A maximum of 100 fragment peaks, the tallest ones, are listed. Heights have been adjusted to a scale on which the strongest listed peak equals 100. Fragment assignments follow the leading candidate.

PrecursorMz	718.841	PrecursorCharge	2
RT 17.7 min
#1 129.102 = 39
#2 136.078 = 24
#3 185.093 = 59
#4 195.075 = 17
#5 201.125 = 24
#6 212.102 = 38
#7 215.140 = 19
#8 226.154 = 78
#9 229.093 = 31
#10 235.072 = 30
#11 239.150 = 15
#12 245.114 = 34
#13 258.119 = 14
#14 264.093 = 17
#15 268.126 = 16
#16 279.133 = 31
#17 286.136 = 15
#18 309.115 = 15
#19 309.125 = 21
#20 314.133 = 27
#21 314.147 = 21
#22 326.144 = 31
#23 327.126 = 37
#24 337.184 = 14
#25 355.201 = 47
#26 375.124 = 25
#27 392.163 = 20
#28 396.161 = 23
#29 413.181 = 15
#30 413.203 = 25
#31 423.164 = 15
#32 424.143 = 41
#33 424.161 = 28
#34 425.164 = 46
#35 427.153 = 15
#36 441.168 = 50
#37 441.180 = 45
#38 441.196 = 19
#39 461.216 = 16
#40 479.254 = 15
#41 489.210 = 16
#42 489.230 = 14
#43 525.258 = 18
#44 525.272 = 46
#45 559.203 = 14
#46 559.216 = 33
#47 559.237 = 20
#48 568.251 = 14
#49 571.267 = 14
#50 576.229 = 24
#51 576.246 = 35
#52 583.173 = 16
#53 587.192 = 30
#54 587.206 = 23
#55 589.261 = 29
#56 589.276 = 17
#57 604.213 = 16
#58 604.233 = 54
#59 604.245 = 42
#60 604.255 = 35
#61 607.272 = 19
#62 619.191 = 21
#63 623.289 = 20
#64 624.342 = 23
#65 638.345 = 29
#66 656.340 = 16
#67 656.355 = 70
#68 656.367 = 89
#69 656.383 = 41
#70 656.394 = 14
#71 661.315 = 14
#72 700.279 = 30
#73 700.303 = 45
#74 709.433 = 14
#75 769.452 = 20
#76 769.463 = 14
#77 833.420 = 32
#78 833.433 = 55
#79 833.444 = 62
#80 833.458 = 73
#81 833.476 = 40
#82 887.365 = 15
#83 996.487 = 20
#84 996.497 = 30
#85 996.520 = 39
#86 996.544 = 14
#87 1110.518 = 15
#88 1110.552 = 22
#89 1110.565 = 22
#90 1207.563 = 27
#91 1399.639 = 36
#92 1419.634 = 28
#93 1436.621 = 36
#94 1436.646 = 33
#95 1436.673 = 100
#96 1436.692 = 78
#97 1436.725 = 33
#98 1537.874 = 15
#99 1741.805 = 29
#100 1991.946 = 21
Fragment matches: 279.13 -> y2 +M(+15.99)L; 623.29 -> y5 +KES; 833.44 -> y7 +LP; 996.50 -> y8 +Y; 1110.55 -> y9 +N; 661.32 -> y11++ +PN; 327.13 -> b3 +DPN; 441.17 -> b4 +N; 604.23 -> b5 +Y; 656.36 -> y6-CH4SO; 1207.56 -> y10-NH3; 195.08 -> b2-H2O; 309.12 -> b3-H2O; 423.16 -> b4-H2O; 424.14 -> b4-NH3; 587.21 -> b5-NH3; 700.30 -> b6-NH3; 571.27 -> b10-NH3++; 185.09 -> a2; 136.08 -> Imm-Y
Peptide: DPNNYLPKESM(+15.99)L 90%
PTMs: oxidation on M11 | Molecular formula: C62H97N15O22S | Matched intensity: 23% | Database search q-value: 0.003 | Source protein: Apolipoprotein B-100 (APOB, P04114) | Position in protein: 662-673

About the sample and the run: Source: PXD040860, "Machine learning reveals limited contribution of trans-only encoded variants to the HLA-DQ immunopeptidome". The biological source of the sample is Homo sapiens. Sample conditions: run type: fraction series; strain: IHW09072; material: HLA-homozygous B lymphoblastoid cells; medium: RPMI with 15% fetal bovine serum and sodium pyruvate; extract: HLA-DQ-bound peptides (SPVL3 antibody affinity eluate); fraction: RP-HPLC fraction 21. Protease: none. MS used: TripleTOF 5600.